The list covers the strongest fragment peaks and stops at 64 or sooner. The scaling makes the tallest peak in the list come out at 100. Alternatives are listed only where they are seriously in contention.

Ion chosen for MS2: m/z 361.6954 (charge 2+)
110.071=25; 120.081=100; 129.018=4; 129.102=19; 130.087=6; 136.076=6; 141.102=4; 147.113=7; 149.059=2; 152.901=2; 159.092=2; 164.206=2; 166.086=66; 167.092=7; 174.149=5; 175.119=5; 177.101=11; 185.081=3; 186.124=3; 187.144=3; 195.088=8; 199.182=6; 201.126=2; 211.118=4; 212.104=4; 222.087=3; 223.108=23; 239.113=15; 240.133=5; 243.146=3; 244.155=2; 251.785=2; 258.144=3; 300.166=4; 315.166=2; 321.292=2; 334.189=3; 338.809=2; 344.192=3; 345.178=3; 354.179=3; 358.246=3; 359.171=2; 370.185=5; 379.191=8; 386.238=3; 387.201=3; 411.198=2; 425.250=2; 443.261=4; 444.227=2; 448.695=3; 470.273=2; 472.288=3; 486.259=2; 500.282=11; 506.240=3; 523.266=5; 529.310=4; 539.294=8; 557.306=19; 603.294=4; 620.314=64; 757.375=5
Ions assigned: 120.081: imm. F, 166.086: y1, 186.124: b2, 223.108: y2, 240.133: int(VAS-H2O), 243.146: b3, 258.144: int(VAS), 315.166: int(GVAS), 472.288: a6, 500.282: b6, 529.310: a7, 539.294: b7-H2O, 557.306: b7
Putative IDs:
  KGGVASGF, probability 0.90
Formula: C32H51N9O10 | Mass error: +0.5 ppm | Peptide ends: one end was not made by the enzyme

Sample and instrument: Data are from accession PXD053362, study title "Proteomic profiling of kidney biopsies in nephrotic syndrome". The analysed material came from Homo sapiens. Recorded for this sample: material: laser-microdissected kidney biopsy tissue (FFPE); clinical group: idiopathic nephrotic syndrome. Digestion was done with trypsin. Peptides were fragmented with HCD and the spectra were recorded on Orbitrap Exploris 480.